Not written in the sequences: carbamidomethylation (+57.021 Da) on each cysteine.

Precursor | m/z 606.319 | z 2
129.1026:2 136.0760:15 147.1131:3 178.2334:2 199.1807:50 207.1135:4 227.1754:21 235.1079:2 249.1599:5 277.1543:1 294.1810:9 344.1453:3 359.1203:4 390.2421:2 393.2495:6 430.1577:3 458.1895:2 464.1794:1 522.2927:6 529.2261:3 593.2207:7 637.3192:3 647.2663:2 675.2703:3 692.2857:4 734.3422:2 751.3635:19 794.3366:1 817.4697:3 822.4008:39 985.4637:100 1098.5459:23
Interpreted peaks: y1 +K at 147.1131, y2 +F at 294.1810, y3 +V at 393.2495, y4 +E at 522.2927, y5 +D at 637.3192, y6 +N at 751.3635, y7 +A at 822.4008, y8 +Y at 985.4637, y9 +L at 1098.5459, b2 +IL at 227.1754, b3 +Y at 390.2421, y1-H2O at 129.1026, y2-NH3 at 277.1543, y6-NH3 at 734.3422, a2 at 199.1807, YA-CO internal at 207.1135, YA internal at 235.1079, DEV internal at 344.1453, NDE internal at 359.1203, ANDE internal at 430.1577, NDEV internal at 458.1895, YAND internal at 464.1794, Imm-Y at 136.0760
Suggested sequence: ILYANDEVFK
Match confidence: 99%
Molecular formula: C57H86N12O17
Species: Trichoplusia ni
Measured neutral mass: 1210.623 Da
Order taken from the database: none

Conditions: The study's record names Spodoptera frugiperda and Trichoplusia ni. Sample details: strain: High Five; material: cells; extract: tryptic peptides, high pH reversed-phase prefractionated; method: MaxQuant Andromeda peak list, HCD FTMS. Cleavage enzyme: trypsin. Multiply charged fragments may be listed at their singly charged m/z, since the data were charge-deconvoluted.